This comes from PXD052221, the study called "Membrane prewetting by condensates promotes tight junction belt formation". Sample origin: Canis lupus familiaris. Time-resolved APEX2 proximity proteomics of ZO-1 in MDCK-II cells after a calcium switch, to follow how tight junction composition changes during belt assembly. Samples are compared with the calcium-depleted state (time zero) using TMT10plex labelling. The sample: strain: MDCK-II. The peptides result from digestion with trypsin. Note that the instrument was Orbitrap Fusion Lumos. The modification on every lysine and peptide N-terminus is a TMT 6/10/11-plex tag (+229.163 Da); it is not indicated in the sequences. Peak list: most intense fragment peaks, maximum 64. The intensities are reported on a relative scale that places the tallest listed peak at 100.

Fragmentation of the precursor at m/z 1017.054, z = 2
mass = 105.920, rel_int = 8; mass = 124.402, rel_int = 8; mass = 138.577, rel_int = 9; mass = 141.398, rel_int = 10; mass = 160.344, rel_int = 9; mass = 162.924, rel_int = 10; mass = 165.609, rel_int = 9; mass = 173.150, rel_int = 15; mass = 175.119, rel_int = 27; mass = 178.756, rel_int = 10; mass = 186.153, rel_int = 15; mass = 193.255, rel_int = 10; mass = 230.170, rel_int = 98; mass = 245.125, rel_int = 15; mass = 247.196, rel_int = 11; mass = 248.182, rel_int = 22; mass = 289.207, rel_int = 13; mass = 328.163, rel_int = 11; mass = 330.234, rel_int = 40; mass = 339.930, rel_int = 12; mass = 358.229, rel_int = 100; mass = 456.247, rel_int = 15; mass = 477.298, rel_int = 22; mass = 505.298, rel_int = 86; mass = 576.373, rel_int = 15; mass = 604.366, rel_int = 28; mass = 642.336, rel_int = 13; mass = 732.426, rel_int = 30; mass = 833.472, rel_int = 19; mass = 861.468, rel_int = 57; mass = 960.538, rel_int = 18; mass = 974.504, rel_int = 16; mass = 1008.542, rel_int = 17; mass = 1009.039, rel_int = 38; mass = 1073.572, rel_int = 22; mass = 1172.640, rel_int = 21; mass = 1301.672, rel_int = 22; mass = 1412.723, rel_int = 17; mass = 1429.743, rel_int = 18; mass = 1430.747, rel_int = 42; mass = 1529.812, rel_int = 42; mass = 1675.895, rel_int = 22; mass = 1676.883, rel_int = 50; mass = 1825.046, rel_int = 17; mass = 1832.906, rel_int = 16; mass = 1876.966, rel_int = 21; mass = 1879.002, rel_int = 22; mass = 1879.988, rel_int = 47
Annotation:
m/z 175.119: y1 +R
m/z 974.504: y9
m/z 1073.572: y10 +V
m/z 1172.640: y11 +V
m/z 1301.672: y12 +E
m/z 1429.743: y13 +Q
m/z 358.229: b1 +Q
m/z 505.298: b2 +F
m/z 604.366: b3 +V
m/z 732.426: b4 +Q
m/z 861.468: b5 +E
m/z 960.538: b6 +V
m/z 245.125: y2-NH3
m/z 642.336: y12-H2O++
m/z 1412.723: y13-NH3
m/z 330.234: a1
m/z 477.298: a2
m/z 576.373: a3
m/z 833.472: a5
m/z 1008.542: parent-NH3++
m/z 328.163: int. QQA
m/z 456.247: int. VQEV
m/z 230.170: whole tag
m/z 1009.039: parent-NH3++ isotope
Suggested sequence: QFVQEVVQSQQAAVSR (0.99)
Modified residues: only the fixed ones
Elemental formula: C85[13C]4H146N25[15N]O28
Calculated mass: 2032.0904 Da
Share of listed intensity explained: 63%
Cleavages seen: 8 of 15
Protein's organism: Canis lupus
Order taken from the database: Q8-S15